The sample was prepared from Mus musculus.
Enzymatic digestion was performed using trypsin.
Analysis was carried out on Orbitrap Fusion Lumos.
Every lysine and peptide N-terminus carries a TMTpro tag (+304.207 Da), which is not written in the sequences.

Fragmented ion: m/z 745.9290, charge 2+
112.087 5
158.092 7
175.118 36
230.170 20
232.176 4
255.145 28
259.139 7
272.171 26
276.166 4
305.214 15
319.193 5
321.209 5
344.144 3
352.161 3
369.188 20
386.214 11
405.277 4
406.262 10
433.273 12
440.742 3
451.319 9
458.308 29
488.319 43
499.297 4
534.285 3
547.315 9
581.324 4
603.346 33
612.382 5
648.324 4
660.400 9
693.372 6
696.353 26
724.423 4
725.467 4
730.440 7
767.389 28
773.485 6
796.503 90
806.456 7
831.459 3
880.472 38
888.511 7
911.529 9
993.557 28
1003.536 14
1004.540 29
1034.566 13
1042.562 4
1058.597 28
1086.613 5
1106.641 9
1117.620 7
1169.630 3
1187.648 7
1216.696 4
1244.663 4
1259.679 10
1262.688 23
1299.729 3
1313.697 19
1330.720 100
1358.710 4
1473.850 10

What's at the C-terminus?
It is arginine (R).

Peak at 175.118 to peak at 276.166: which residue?
The observed gap, 101.048, agrees with the residue mass of threonine (T), 101.048.

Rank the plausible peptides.
QNLLDDLVTR, 99%

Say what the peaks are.
ion	m/z
y1	175.118
y2	276.166
y4	488.319
y5	603.346
y7	831.459
b1	433.273
b2	547.315
b3	660.400
b4	773.485
b5	888.511
b6	1003.536
y1-NH3	158.092
y2-NH3	259.139
a1	405.277
LDD internal	344.144
imm(R-NH3)	112.087
intact tag	305.214

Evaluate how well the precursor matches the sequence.
Referenced to the computed m/z of 745.9285, the error is +0.6 ppm.